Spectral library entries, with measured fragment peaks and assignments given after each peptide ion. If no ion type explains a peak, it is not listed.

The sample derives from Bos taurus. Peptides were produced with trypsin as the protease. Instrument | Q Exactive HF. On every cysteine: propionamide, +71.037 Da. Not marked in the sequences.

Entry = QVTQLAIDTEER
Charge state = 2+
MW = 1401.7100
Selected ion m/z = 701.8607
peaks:
> 833.399 / 1000 y7
> 692.856 / 748 p-H2O^2
> 200.139 / 625 a2
> 1175.590 / 582 y10
> 762.364 / 482 y6
> 946.483 / 450 y8
> 228.135 / 382 b2
> 175.119 / 375 y1
> 649.280 / 358 y5
> 534.250 / 339 y4
> 230.114 / 335 internal TQ
> 185.128 / 309 internal LA
> 304.162 / 242 y2
> 440.212 / 220 b4-NH3
> 157.134 / 202 internal LA-CO
> 210.124 / 178 b2-H2O
> 553.295 / 177 b5-NH3
> 102.055 / 170 imm. E
> 312.155 / 167 b3-NH3
Conf.: confident

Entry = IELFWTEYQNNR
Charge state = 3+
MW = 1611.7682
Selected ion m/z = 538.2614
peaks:
> 136.076 / 1000 imm. Y
> 120.081 / 809 imm. F
> 694.327 / 559 y5
> 531.262 / 455 y4
> 403.206 / 286 y3
> 215.139 / 277 a2
> 243.133 / 273 b2
> 823.366 / 183 y6
> 514.237 / 152 y4-NH3
> 175.119 / 148 y1
> 159.091 / 135 imm. W
> 261.159 / 106 internal LF
> 233.164 / 105 internal LF-CO
> 924.409 / 101 y7
> 347.668 / 93 y5^2
> 356.216 / 89 b3
> 112.087 / 84 imm. R-NH3
> 677.305 / 84 y5-NH3
Conf.: confident